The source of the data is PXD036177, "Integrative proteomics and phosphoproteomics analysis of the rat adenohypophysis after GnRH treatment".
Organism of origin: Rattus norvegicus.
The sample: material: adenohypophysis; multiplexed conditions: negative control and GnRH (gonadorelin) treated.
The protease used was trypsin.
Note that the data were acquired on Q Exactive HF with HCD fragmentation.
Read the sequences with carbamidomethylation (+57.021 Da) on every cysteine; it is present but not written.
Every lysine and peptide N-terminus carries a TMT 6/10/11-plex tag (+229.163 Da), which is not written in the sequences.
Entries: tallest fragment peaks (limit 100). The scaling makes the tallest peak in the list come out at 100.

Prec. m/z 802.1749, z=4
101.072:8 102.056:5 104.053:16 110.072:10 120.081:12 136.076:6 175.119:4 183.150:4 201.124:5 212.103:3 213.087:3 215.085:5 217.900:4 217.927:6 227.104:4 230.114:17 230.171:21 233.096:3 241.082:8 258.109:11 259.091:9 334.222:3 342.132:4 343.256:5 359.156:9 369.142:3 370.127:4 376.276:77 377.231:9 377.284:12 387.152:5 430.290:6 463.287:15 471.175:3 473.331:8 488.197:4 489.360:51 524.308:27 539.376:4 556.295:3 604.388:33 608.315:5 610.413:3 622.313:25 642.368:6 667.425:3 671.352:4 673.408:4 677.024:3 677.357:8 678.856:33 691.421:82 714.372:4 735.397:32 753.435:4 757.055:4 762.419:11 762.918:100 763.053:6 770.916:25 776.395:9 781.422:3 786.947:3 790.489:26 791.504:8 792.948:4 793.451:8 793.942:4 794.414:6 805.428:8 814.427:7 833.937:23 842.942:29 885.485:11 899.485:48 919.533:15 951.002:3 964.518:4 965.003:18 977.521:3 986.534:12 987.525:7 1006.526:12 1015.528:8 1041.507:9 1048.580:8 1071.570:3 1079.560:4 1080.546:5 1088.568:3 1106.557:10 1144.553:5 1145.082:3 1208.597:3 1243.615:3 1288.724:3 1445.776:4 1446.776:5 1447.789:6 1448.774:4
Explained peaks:
y(1): 376.276
y(2): 489.360
y(3): 604.388
y(4): 691.421
y(5): 790.489
y(6): 919.533
y(7): 1048.580
b(2): 430.290
b(4): 642.368
b(7): 977.521
b(8): 1106.557
b(9): 1243.615
b(9)^2: 622.313
b(10)^2: 678.856
b(11)^2: 735.397
b(12)^2: 770.916
b(13)^2: 814.427
b(14)^2: 842.942
b(15)^2: 899.485
b(16)^2: 965.003
b(17)^2: 1015.528
b(18)^2: 1079.560
b(20)^2: 1208.597
y(4)-H2O: 673.408
b(13)-H2O^2: 805.428
b(14)-H2O^2: 833.937
b(17)-H2O^2: 1006.526
internal TQ-H2O: 212.103
internal PD: 213.087
internal MT-H2O: 215.085
internal TQ: 230.114
internal MT: 233.096
internal QE: 258.109
internal TQE: 359.156
internal QEE-H2O: 369.142
internal QEE: 387.152
internal TQEE: 488.197
imm Q: 101.072
imm E: 102.056
imm M: 104.053
imm H: 110.072
imm Y: 136.076
tag ion: 230.171
Likeliest peptide: SIPDTYAEHLIASGLMTQEEVSDIK
Probability correct: 0.98
Molecular formula: C135[13C]8H231N31[15N]2O47S | Theoretical neutral mass: 3204.6630 Da | Mass error: +2.3 ppm | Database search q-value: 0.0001 | Observed mass: 3204.670 Da | Residues the ladder does not order: S1-I2, P3-D4, T5-A7